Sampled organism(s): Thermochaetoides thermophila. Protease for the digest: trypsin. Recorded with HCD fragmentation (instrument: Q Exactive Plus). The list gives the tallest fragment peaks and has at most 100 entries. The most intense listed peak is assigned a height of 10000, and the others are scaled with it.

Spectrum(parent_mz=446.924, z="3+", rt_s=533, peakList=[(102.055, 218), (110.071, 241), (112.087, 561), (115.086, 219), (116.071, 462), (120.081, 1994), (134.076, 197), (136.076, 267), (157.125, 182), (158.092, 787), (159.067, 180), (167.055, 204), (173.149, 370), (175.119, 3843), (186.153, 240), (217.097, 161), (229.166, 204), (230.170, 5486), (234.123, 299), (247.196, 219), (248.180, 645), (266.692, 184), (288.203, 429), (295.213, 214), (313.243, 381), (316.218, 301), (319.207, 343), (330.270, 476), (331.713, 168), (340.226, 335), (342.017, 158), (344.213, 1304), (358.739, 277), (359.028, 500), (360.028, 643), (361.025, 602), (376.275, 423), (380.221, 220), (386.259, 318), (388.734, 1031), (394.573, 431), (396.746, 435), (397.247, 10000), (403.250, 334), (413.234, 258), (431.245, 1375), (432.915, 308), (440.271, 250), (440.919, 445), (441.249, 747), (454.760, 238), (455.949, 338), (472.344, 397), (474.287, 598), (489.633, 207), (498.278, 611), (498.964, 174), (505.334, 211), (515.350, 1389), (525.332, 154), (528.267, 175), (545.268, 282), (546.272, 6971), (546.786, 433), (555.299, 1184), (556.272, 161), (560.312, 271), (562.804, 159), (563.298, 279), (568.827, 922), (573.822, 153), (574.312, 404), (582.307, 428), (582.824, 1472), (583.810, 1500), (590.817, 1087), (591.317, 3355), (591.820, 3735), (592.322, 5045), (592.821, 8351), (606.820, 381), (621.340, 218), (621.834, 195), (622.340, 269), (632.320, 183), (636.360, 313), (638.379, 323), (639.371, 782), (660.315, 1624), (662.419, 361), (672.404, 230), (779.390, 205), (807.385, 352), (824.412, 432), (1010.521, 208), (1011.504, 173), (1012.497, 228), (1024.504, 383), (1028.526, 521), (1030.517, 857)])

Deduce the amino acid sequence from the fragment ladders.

The precursor ion (m/z 446.924, charge 3+) has a neutral mass of 1337.750 Da.

Stepping through the b ions from the N-terminus, beginning from a proton (1.007):
b1 344.213: +343.206 = N with the terminal +229.16
b2 431.245: +87.032 = S
b3 546.272: +115.027 = D
b4 660.315: +114.043 = N
b5 807.385: +147.070 = F
What is left from the last b ion to MH+ less water: 513.36 = a gap (could be K(+229.16) + R, in either order)

Combined: [TMT6plex]-NSDNF{513.36}. These steps give only the mass of each gap.

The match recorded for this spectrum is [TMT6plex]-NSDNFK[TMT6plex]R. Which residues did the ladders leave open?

513.36 Da is K[TMT6plex]R, whose residues add up to 513.359.
Peptide mass: 1337.746 Da (calculated).

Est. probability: 0.99
Explained peaks: 112.087 immonium R-17, 120.081 immonium F, 158.092 y1-17, 175.119 y1, 230.170 cleaved tag, 266.692 y2(2+), 316.218 a1, 331.713 y3-17(2+), 340.226 y3(2+), 344.213 b1, 388.734 y4-17(2+), 397.247 y4(2+), 403.250 a2, 413.234 b2-18, 431.245 b2, 440.919 precursor-18(3+), 441.249 precursor-17(3+), 454.760 y5(2+), 498.278 y6(2+), 505.334 int. FK[TMT6plex], 515.350 y2-17, 546.272 b3, 573.822 b6-18(2+), 574.312 b6-17(2+), 582.824 b6(2+), 632.320 a4, 660.315 b4, 662.419 y3-17, 779.390 a5, 807.385 b5